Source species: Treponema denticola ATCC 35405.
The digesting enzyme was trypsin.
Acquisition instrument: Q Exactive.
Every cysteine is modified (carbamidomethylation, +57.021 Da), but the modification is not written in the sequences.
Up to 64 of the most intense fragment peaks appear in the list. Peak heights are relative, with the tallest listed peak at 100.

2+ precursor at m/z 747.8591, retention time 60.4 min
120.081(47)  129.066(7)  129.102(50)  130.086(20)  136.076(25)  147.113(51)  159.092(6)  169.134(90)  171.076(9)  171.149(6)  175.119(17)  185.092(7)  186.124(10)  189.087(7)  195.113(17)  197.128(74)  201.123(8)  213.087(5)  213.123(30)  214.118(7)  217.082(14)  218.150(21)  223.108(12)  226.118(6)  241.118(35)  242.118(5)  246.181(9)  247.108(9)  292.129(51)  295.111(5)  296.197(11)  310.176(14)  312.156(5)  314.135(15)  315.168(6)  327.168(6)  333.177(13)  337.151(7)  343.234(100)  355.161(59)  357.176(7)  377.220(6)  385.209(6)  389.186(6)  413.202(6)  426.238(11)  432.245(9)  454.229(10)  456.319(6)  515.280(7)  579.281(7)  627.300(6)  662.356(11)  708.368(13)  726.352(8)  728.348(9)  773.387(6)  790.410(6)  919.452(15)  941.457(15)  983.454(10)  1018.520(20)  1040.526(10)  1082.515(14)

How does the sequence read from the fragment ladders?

The precursor m/z of 747.8591 at charge 2+ translates to a neutral mass of 1493.704 Da.

y series, read from the C-terminus, beginning at water plus a proton (19.018):
y1 147.113: +128.095 = K
y2 218.150: +71.037 = A
y3 333.177: +115.027 = D
y4 432.245: +99.068 = V
y5 579.281: +147.036 = M(+15.99)
y6 726.352: +147.071 = F
y8 983.454: +257.102 = a mass that would fit A + W, or C(+57.02) + P, or E + Q
y9 1082.515: +99.061 = V
From the last y ion to the whole peptide (MH+): 412.20 = an open gap

b series, N-terminal residue first, counted from a proton (1.007):
b2 217.082: +216.075 = a mass that would fit D + T, or E + S
b3 314.135: +97.053 = P
b4 413.202: +99.067 = V

The steps fix <216.075>PVV<257.102>FM(ox)VDAK, where a mass stands for residues that they leave open.

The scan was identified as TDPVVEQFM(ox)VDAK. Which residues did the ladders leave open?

The gap of 216.075 is TD, calculated 216.075.
The gap of 257.102 is EQ, calculated 257.101.
Total: 1493.707 Da calculated, 1493.704 Da from the precursor.

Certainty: near certain, 99%
Peaks accounted for: y1+ at 147.11, y2+ at 218.15, y3+ at 333.18, y4+ at 432.25, y5+ at 579.28, y6+ at 726.35, y8+ at 983.45, y9+ at 1082.52, b2+ at 217.08, b3+ at 314.14, b4+ at 413.20, y1-H2O+ at 129.10, y1-NH3+ at 130.09, y2-NH3+ at 201.12, y3-H2O+ at 315.17, y5-CH4SO+ at 515.28, y6-CH4SO+ at 662.36, y6-NH3++ at 355.16, y7-CH4SO+ at 790.41, y8-CH4SO+ at 919.45, y9-CH4SO+ at 1018.52, a2+ at 189.09, a4+ at 385.21, int. PVV at 296.20, int. DPV at 312.16, int. VEQ at 357.18, imm(F) at 120.08